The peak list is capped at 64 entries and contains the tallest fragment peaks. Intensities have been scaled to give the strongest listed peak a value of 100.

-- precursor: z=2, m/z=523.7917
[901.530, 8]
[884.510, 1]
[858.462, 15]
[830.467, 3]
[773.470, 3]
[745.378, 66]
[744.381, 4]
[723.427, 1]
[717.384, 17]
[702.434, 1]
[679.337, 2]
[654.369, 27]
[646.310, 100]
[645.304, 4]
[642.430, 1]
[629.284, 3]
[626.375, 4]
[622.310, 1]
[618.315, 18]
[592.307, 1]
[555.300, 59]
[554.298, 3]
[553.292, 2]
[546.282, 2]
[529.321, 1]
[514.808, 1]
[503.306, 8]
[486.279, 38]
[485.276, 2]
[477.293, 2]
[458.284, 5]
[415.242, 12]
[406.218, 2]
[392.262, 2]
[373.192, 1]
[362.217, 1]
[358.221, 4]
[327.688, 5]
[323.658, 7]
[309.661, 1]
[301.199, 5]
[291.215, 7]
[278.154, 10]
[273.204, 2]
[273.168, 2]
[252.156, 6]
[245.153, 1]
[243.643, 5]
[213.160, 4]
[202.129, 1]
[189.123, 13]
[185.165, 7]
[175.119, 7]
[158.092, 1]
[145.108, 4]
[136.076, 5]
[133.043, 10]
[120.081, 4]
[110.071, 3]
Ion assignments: 189.123 (y2+) | 202.129 (b1+) | 301.199 (b2+) | 358.221 (b3+) | 415.242 (b4+) | 486.279 (b5+) | 646.310 (b6+) | 745.378 (b7+) | 858.462 (b8+) | 273.204 (a2+) | 458.284 (a5+) | 618.315 (a6+) | 717.384 (a7+) | 830.467 (a8+) | 185.165 (VL-CO internal) | 213.160 (VL internal) | 373.192 (C[Carbamidomethyl]VL internal) | 133.043 (imm C(cam)) | 145.108 (tag ion)
Peptide candidates:
#1 [iTRAQ4plex]-GVGGAC[Carbamidomethyl]VLVA: very strong
PTMs: an iTRAQ 4-plex tag on the N-terminus and carbamidomethylation on C6
Molecular formula: C42[13C]3H79N12[15N]O13S
Calculated monoisotopic mass: 1045.5712 Da
Matched intensity: 61%
Cleavages seen: 8 of 9
Species: Mus musculus
Neutral mass: 1045.569 Da

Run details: The sample derives from Mus musculus. Sample conditions: material: sperm; itraq mix: Cmtm4 knockout and wild type. Digestion was done with trypsin. These spectra were measured on Q Exactive.